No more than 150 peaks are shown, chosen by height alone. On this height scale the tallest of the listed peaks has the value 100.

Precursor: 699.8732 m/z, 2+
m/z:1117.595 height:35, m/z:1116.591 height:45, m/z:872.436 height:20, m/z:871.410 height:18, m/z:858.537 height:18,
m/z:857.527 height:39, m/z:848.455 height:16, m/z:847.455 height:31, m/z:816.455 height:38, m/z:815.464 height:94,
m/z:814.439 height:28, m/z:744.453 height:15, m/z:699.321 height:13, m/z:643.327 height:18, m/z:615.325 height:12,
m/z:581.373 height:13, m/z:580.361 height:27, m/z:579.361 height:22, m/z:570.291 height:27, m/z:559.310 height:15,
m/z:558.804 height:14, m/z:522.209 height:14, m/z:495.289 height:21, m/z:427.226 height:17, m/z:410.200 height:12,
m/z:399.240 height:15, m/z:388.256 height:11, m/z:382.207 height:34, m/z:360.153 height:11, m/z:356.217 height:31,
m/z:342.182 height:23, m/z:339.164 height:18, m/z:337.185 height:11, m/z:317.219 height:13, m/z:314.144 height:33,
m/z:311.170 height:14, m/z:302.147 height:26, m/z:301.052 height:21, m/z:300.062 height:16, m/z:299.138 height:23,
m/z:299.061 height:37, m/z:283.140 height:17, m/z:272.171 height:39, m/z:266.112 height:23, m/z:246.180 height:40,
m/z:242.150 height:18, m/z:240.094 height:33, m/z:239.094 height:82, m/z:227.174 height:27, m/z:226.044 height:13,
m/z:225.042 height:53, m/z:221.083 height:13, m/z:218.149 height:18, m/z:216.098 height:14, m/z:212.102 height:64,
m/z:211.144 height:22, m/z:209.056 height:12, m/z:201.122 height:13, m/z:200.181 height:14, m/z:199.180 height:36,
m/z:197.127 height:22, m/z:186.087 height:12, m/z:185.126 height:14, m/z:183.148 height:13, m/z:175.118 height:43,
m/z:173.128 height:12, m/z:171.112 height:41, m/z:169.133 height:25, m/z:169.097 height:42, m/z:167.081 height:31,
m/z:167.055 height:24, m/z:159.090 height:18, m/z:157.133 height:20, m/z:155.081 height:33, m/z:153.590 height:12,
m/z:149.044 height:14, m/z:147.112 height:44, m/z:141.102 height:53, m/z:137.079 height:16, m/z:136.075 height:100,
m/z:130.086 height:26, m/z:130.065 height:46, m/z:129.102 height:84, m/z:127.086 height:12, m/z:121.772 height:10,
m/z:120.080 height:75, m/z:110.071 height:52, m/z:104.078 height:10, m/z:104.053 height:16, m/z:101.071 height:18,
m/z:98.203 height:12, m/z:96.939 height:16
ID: APNPGFPLMLDVK
P(correct): 90%
Close rivals: none
Modified residues: none; Error: -4.2 ppm; Intensity explained: 30%; Bonds covered: 5 of 12; Neutral mass: 1397.732 Da; Stretches of unproven order: A1-P2, P4-F6, P7-D11
Ion assignments: 104.053 is M immonium, 120.080 is F immonium, 129.102 is y1-H2O+, 130.086 is y1-NH3+, 141.102 is a2+, 147.112 is y1+, 169.097 is b2+, 246.180 is y2+, 266.112 is b3-NH3+, 283.140 is b3+, 302.147 is PGF internal, 342.182 is PLM internal, 399.240 is y7-H2O++, 558.804 is y10++, 559.310 is y10++ 13C, 570.291 is PLMLD internal, 643.327 is PGFPLM internal, 815.464 is y7+, 1116.591 is y10+, 1117.595 is y10+ 13C
Apparently also in the isolation window: LGANAILGVSLAVAK (2+, m/z 698.93): 171.112 is b2+, 218.149 is y2+, 242.150 is b3+, 317.219 is y3+, 388.256 is y4+, 427.226 is b5+, 744.453 is y8+

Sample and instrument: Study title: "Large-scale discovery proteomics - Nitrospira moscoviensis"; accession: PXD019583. Sample origin: Nitrospira moscoviensis. Recorded for this sample: run type: fraction series; strain: M-1; genome: NZ_CP011801.1; material: cells; medium: NOB mineral salts medium with nitrite; setting: membrane bioreactor, steady state; extract: soluble protein fraction, high pH reversed-phase fractionated; fraction: high pH fraction 8. The digesting enzyme was trypsin. Instrument for these spectra: Q Exactive.